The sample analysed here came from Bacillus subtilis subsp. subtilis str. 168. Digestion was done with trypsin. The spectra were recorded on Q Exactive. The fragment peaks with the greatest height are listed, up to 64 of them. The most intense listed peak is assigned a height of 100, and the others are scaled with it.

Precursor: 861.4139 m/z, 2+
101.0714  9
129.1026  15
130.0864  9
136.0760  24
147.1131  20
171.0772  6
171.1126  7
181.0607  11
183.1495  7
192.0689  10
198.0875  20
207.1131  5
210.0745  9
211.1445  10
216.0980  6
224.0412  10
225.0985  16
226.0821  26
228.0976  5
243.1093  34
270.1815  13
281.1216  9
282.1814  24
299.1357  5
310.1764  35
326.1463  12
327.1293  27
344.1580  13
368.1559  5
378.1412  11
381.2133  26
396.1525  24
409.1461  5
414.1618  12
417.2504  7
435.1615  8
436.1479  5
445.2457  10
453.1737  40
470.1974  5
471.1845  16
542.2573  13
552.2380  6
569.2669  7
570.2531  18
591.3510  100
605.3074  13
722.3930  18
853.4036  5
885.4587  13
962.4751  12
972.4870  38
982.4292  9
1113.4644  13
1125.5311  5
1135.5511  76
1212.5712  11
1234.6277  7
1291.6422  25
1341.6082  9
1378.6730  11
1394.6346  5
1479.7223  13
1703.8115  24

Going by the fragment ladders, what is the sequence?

The precursor's neutral mass is 1720.813 Da, given m/z 861.4139 and charge 2+.

y ions in order from the C-terminus, measured from water plus a proton (19.018):
y1 147.1131: +128.0953 = K
y2 310.1764: +163.0633 = Y
y3 381.2133: +71.0369 = A
y5 591.3510: +210.1377 = perhaps L/I + P (order unknown)
y6 722.3930: +131.0420 = M
y7 885.4587: +163.0657 = Y
y8 972.4870: +87.0283 = S
y9 1135.5511: +163.0641 = Y
y10 1234.6277: +99.0766 = V
y11 1291.6422: +57.0145 = G
y12 1378.6730: +87.0308 = S
y13 1479.7223: +101.0493 = T
The gap from the last y ion to the whole peptide (MH+) is 242.10, which corresponds to perhaps N + Q (order unknown)

In the b series, reading runs from the N-terminus and begins at a proton (1.007):
b2 243.1093: +242.1020 = perhaps N + Q (order unknown)
b3 344.1580: +101.0487 = T
b ion 1341.6082: +997.4502 = a gap that this step does not resolve
How far from the last b ion to MH+ minus water? 362.20 = a gap that this step does not resolve

Result: <242.1020>TSGVYSYM<210.1377>AYK, incomplete where a mass is shown.

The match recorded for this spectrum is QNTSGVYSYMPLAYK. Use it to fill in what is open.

QN accounts for the 242.1020 gap (calc. 242.102).
PL accounts for the 210.1377 gap (calc. 210.137).
Whole peptide: calculated 1720.813 Da, measured 1720.813.

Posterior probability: 0.99
Interpreted peaks: 591.3510 -> y5, 1135.5511 -> y9, 972.4870 -> y8, 310.1764 -> y2, 243.1093 -> b2, 327.1293 -> b3-NH3, 381.2133 -> y3, 226.0821 -> b2-NH3, 1291.6422 -> y11, 282.1814 -> internal PLA, 136.0760 -> immonium Y, 147.1131 -> y1, 198.0875 -> internal NT-H2O, 570.2531 -> b6-NH3, 722.3930 -> y6, 225.0985 -> b2-H2O, 471.1845 -> b5-NH3, 129.1026 -> y1-H2O, 1479.7223 -> y13, 885.4587 -> y7, 1113.4644 -> b10-H2O, 344.1580 -> b3, 414.1618 -> b4-NH3, 326.1463 -> b3-H2O, 1378.6730 -> y12, 445.2457 -> internal PLAY, 211.1445 -> internal PL, 1341.6082 -> b12, 982.4292 -> b9-H2O, 101.0714 -> a1, 130.0864 -> y1-NH3, 183.1495 -> internal PL-CO, 1234.6277 -> y10, 569.2669 -> b6-H2O, 216.0980 -> internal NT, 470.1974 -> b5-H2O, 1394.6346 -> b13-H2O